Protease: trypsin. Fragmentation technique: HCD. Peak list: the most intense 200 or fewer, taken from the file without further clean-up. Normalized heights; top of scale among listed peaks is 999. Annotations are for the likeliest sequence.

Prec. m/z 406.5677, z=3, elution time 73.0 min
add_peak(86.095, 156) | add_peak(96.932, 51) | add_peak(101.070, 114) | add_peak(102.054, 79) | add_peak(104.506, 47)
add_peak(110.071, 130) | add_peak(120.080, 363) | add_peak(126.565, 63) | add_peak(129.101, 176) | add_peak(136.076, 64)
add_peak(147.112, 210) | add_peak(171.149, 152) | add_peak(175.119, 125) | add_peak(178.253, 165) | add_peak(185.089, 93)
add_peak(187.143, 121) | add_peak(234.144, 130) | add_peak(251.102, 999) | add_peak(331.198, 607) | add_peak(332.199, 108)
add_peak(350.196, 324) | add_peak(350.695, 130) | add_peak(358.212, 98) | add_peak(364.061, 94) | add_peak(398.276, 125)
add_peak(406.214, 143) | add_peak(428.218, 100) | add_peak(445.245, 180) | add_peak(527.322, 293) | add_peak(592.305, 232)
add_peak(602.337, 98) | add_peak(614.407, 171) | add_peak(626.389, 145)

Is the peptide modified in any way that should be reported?
No.

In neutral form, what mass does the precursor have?
Take the m/z, subtract 1.00728, multiply what remains by 3, and you get 1216.681 Da.

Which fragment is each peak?
147.112 = y1 +K; 234.144 = y2 +S; 331.198 = y3 +P; 445.245 = y4 +N; 592.305 = y5 +F; 398.276 = b4; 527.322 = b5 +E; 626.389 = b6 +V; 129.101 = y1-H2O; 428.218 = y4-NH3; 86.095 = immonium L/I; 102.054 = immonium E; 120.080 = immonium F; 332.199 = y3 isotope

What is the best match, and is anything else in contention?
- KLGVEVFNPSK [99%]

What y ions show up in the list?
y1, y2, y3, y4 and y5.

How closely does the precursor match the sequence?
Error in ppm: -0.2 (calculated m/z 406.5678).